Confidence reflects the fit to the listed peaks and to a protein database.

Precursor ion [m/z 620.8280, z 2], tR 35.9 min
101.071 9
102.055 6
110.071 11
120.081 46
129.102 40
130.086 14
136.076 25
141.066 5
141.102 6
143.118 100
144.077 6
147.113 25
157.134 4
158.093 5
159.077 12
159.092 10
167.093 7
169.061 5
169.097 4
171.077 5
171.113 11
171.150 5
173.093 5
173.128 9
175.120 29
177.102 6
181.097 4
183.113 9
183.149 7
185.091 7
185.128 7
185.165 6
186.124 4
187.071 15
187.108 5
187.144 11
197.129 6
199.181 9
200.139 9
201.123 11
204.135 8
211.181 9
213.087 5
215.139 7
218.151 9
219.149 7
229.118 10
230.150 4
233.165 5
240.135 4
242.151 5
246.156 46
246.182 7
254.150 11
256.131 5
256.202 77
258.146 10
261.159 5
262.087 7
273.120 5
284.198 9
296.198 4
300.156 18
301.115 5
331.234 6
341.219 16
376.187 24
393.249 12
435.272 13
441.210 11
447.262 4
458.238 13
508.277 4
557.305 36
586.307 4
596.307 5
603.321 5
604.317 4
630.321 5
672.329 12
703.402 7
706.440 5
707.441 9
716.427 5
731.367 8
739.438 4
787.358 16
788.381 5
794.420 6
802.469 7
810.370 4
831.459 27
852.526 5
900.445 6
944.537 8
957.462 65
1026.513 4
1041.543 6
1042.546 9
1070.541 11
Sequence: [Carbamidomethyl]-LIGIDDVPDAR
Confidence: high
Mods: carbamidomethylation on the N-terminus | Chemical formula: C53H89N15O19 | Calculated mass: 1239.6459 Da | Matched intensity: 39% | Bonds covered: 9 of 10 | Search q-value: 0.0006 | Protein match: DAB adaptor protein 2 (DAB2, A0A9L0RRQ4) | Protein positions: 90-100 | Precursor neutral mass: 1239.641 Da | Order not shown by the fragments: P8-D9
Fragment ions: 175.120 [y1], 246.156 [y2], 458.238 [y4], 557.305 [y5], 672.329 [y6], 787.358 [y7], 900.445 [y8], 957.462 [y9], 1070.541 [y10], 171.113 [b1], 284.198 [b2], 341.219 [b3], 158.093 [y1-NH3], 441.210 [y4-NH3], 143.118 [a1], 256.202 [a2]

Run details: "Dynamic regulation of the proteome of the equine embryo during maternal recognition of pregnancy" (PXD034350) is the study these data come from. Sample organism: Equus caballus. Sample details: material: embryo (conceptus). The digesting enzyme was trypsin. Instrument used: Q Exactive HF. Fragmentation used: HCD.